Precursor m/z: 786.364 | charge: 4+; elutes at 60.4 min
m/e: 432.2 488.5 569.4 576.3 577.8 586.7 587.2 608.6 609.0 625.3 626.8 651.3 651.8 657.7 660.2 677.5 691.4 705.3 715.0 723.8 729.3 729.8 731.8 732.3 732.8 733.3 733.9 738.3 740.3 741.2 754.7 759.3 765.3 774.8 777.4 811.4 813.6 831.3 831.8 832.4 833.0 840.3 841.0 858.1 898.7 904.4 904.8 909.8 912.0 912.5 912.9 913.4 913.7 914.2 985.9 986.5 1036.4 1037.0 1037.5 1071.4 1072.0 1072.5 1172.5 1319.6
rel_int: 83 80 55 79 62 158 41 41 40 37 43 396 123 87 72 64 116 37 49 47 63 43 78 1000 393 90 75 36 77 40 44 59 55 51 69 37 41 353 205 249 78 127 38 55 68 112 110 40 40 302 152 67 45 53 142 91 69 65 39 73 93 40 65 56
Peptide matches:
1. (tmtpro)-C(cam)C(cam)SAGC(cam)ATFC(cam)SLPNDK(tmtpro)EGSC(cam)PR | 0.99
Theoretical neutral mass: 3141.4056 Da
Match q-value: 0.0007
From protein: WAP four-disulfide core domain protein 2 (WFDC2, F7HII1)
Taxon: Macaca mulatta
Precursor neutral mass: 3141.427 Da
Peak labels: y3 = 432.2, y5 = 576.3, b8²⁺ = 586.7, b2 = 625.3, y14³⁺ = 657.7, y15³⁺ = 691.4, y6 = 705.3, y10²⁺ = 732.3, b4-H2O = 765.3, b12-H2O²⁺ = 831.3, b5 or b12²⁺ = 840.3, y13²⁺ = 912.5, y14²⁺ = 985.9, y15²⁺ = 1036.4, b7 = 1071.4, y16²⁺ = 1072.0, b8 = 1172.5, b9 = 1319.6

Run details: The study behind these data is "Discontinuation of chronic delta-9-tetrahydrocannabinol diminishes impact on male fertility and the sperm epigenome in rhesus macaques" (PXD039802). The sample is from Macaca mulatta. Sample details: run type: fraction series; material: seminal fluid; mixed conditions: pre-THC, moderate THC, heavy THC and post-discontinuation samples plus pooled reference. Digestion was done with trypsin. Spectra were acquired on Orbitrap Fusion. Fragments were measured at unit resolution, so match them within 0.5 m/z.